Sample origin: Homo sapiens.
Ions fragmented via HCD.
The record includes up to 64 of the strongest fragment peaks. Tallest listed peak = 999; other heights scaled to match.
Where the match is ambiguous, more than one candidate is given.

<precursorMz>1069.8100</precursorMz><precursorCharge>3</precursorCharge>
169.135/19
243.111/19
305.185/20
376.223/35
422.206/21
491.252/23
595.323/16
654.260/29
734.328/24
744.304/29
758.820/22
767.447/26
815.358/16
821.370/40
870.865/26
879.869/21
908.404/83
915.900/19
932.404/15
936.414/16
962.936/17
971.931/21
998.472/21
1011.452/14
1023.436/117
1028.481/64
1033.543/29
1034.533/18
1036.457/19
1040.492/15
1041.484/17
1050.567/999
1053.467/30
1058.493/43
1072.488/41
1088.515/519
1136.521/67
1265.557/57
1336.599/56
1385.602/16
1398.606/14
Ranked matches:
1. AGNPVTM[+15.9949]QESHTESESGLAELDSSNEDAGTK (confidence 90%)
Mods: oxidation on M7; Theoretical neutral mass: 3206.3793 Da; Precursor error: +9.0 ppm; Matched intensity: 26%; Bonds covered: 13 of 30; Species: Homo sapiens; Observed mass: 3206.408 Da; Order not shown by the fragments: A1-N3, P4-E13, S14-G17, N25-E26, G29-K31
Ions assigned: 243.11 (b3), 305.19 (y3), 376.22 (y4), 422.21 (b5-NH3), 491.25 (y5), 734.33 (y7), 821.37 (y8), 870.87 (b17-H2O++), 879.87 (b17++), 908.40 (y9), 936.41 (b18++), 962.94 (b19-H2O++), 971.93 (b19++), 1011.45 (y20-H2O++), 1023.44 (y10), 1036.46 (b20++), 1136.52 (y11), 1265.56 (y12), 1336.60 (y13), 1398.61 (b13)